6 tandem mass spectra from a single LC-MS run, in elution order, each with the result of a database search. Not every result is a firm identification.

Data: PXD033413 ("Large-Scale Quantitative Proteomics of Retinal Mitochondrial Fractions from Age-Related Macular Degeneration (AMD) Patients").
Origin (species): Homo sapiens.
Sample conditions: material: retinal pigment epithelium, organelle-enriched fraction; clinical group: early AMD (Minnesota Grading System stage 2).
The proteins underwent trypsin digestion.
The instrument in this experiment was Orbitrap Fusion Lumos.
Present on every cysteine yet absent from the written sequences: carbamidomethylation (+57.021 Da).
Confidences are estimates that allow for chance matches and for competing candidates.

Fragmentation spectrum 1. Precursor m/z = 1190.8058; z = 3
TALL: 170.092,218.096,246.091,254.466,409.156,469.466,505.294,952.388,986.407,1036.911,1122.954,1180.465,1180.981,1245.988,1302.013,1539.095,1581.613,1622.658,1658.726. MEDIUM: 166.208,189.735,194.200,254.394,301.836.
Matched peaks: y16 1622.658, y19(2+) 986.407, y22(2+) 1122.954, y23(2+) 1180.465, y24(2+) 1245.988, y31(2+) 1581.613, b2 246.091, b3 409.156, b9 952.388, a2 218.096
Rank 1: NMYSGGENVQMN[Deamidated]GDTPHDGGHGGGGHGDCEELQR 0.60
Observed mass: 3569.396 Da

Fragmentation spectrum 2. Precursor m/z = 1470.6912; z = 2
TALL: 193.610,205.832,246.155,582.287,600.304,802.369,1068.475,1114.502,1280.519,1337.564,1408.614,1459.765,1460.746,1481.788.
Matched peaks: y2 246.155, y7 802.369, y9 1068.475, y12 1337.564, y13 1408.614, b7 600.304, b7-H2O 582.287
Rank 1: AGTAEAVIPENHEVLAGPDEHPQDTDAR via the M+1 peak 0.60
Observed mass: 2939.368 Da (M+1 peak)

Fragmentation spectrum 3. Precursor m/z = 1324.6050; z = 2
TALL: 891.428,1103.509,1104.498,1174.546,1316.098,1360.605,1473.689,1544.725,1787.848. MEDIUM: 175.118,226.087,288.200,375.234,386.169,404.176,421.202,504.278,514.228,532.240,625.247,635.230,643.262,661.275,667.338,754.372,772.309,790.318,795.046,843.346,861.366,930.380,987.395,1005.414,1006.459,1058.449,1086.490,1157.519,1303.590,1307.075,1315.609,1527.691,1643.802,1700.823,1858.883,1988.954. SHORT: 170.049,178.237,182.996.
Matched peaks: y1 175.118, y2 288.200, y3 375.234, y4 504.278, y5 667.338, y6 754.372, y7 891.428, y8 1006.459, y9 1103.509, y10 1174.546, y11 1303.590, y12 1360.605, y13 1473.689, y14 1544.725, y15 1643.802, y16 1700.823, y17 1787.848, y18 1858.883, b5 404.176, b6 532.240, b7 661.275, b8 790.318, b9 861.366, b11 1005.414, b5-H2O 386.169, b6-H2O 514.228, b7-H2O 643.262, b8-H2O 772.309, b9-H2O 843.346, b10-H2O 930.380, b11-H2O 987.395, b13-H2O 1157.519, b17-H2O 1527.691, precursor-H2O(2+) 1315.609, precursor-NH3(2+) 1316.098
Rank 1: TGSSAQEEASGVALGEAPDHSYESLR 0.99
Modifications: none
Molecular formula: C109H170N32O45
Calculated monoisotopic mass: 2647.1998 Da
Observed mass: 2647.195 Da
Specificity: one end was not made by the enzyme
Residues the ladder does not order: T1-A5

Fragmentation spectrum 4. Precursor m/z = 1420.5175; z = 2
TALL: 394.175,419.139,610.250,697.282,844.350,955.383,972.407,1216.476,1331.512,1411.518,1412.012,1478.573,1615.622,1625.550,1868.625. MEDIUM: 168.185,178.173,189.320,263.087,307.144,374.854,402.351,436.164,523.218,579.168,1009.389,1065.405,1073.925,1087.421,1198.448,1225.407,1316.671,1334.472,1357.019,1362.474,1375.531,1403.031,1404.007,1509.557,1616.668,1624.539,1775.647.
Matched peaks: y2 307.144, y3 394.175, y4 523.218, y5 610.250, y6 697.282, y7 844.350, y8 972.407, y10 1216.476, y11 1331.512, y12 1478.573, y13 1615.622, y14 1775.647, y17(2+) 1073.925, b3 419.139, b4 579.168, b9 1225.407, b10 1362.474, b14 1868.625, y8-NH3 955.383, y17-NH3(2+) 1065.405, a10 1334.472, precursor-H2O(2+) 1411.518, precursor-NH3(2+) 1412.012
Rank 1: CFQ[Ammonia-loss]CDENKCHFDEDQFSSESCK 0.50; or CFQCDEN[Ammonia-loss]KCHFDEDQFSSESCK 0.20
Localization is not certain.
Observed mass: 2839.020 Da

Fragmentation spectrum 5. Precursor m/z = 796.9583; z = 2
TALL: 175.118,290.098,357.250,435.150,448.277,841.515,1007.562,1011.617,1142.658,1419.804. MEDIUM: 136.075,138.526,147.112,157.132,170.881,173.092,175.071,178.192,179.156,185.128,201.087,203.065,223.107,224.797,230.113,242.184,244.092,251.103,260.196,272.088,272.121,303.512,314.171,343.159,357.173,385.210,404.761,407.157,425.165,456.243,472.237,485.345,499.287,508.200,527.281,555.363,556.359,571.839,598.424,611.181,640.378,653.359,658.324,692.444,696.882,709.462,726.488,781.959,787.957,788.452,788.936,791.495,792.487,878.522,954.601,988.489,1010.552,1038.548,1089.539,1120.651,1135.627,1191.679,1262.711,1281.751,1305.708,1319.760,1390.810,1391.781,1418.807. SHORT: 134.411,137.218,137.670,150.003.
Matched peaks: y1 175.118, y5 555.363, y7(2+) 404.761, y8(2+) 448.277, y12(2+) 640.378, b2 185.128, b3 314.171, b4 385.210, b5 456.243, b10 1038.548, b11 1135.627, b14 1418.807, y7-NH3 791.495, y8-NH3 878.522, y9-NH3 1007.562, y10-NH3 1120.651, y11-NH3 1191.679, y12-NH3 1262.711, y13-NH3 1391.781, a2 157.132, a14 1390.810, precursor-H2O(2+) 787.957, precursor-NH3(2+) 788.452, internal-AEAA 343.159, b14 isotope 1419.804
Rank 1: LAEAALESPRPALVR 0.98
Modifications: none
Molecular formula: C70H121N21O21
Calculated monoisotopic mass: 1591.9046 Da
Observed mass: 1591.902 Da
Specificity: one end was not made by the enzyme
Residues the ladder does not order: L1-A2, L6-E7, P9-R10, A12-V14

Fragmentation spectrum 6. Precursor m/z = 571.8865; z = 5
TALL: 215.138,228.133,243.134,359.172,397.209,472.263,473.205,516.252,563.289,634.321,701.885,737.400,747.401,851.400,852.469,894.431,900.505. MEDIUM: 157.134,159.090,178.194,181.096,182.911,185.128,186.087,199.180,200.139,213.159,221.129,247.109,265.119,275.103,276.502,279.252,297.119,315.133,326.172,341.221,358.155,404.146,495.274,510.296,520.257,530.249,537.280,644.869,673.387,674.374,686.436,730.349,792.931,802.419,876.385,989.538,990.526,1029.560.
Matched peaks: y7 852.469, y8 989.538, y8(2+) 495.274, y11(2+) 644.869, y12(2+) 673.387, y13(2+) 701.885, y14(2+) 737.400, b2 185.128, y15-H2O(2+) 792.931, b5-H2O 530.249, a2 157.134, internal-AGG 186.087, internal-GQE-H2O 297.119, internal-GQE 315.133, internal-LNL 341.221, internal-MVQ 359.172
Rank 1: LATMMVQGQEYEAGGSVIHPLNLHMK via the M+1 peak 0.90
Modifications: none
Molecular formula: C124H200N34O37S3
Calculated monoisotopic mass: 2853.3976 Da
Observed mass: 2854.396 Da (M+1 peak)
Residues the ladder does not order: L1-A2, T3-E12, S16-I18, P20-K26